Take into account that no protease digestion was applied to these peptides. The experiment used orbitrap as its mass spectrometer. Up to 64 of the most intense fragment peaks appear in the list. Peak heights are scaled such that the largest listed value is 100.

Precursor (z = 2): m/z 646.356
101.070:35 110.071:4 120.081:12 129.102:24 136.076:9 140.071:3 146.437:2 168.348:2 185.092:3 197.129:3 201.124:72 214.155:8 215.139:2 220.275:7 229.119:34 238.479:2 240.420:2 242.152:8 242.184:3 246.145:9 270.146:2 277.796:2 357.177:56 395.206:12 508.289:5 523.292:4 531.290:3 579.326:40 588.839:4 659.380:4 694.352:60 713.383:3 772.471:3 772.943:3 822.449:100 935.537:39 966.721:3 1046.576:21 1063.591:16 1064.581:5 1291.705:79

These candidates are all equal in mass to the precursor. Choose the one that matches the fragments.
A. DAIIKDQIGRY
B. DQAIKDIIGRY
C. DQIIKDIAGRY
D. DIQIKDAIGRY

Selected: D, DIQIKDAIGRY. How many b and y ions match? 3 for A, 3 for B, 8 for C and 11 for D.

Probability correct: 99%
Assignments: {"Imm-Q": 101.070, "Imm-Y": 136.076, "a2": 201.124, "IQ-CO internal": 214.155, "b2": 229.119, "IQ internal": 242.152, "IK internal": 242.184, "b3": 357.177, "y3": 395.206, "y4": 508.289, "y9-H2O²⁺": 523.292, "y5": 579.326, "y10²⁺": 588.839, "y6": 694.352, "b6": 713.383, "y7": 822.449, "y8": 935.537, "y9": 1063.591, "precursor": 1291.705}